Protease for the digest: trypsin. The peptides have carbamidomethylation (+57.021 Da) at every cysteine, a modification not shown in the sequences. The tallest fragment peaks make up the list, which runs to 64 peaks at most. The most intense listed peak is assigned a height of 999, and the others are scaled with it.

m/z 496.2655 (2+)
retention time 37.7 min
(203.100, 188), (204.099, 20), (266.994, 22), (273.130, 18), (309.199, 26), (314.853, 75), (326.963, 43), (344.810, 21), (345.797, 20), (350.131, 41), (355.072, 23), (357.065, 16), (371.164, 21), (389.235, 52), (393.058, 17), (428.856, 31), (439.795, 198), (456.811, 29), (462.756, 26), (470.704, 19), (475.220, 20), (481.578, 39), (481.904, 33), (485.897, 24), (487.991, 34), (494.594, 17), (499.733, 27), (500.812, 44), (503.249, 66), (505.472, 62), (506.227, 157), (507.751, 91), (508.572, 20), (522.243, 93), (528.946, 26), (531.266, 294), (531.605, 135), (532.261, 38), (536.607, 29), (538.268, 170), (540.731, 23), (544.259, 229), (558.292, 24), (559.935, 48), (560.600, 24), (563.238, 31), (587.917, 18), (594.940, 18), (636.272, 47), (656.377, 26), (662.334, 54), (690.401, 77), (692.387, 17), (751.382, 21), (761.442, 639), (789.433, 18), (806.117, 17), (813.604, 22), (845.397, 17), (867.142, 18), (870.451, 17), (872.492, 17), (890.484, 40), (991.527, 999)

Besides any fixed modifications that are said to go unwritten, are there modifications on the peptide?
None to report.

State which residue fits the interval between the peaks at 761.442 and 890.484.
gap=129.042; residue=glutamate (E); residue mass=129.043

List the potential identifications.
TEASTIIEK, 90%

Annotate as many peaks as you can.
203.100	a2
389.235	y3
690.401	y6
761.442	y7
890.484	y8
991.527	prec

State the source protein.
Uncharacterized protein (CSP5_1998, A0A1N5WUP0), residues 159 to 167 (other genes whose proteins hold it: 1).

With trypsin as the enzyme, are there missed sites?
Zero missed sites.

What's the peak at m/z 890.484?
m/z 890.484: y8, the last 8 residues (EASTIIEK), charge 1+.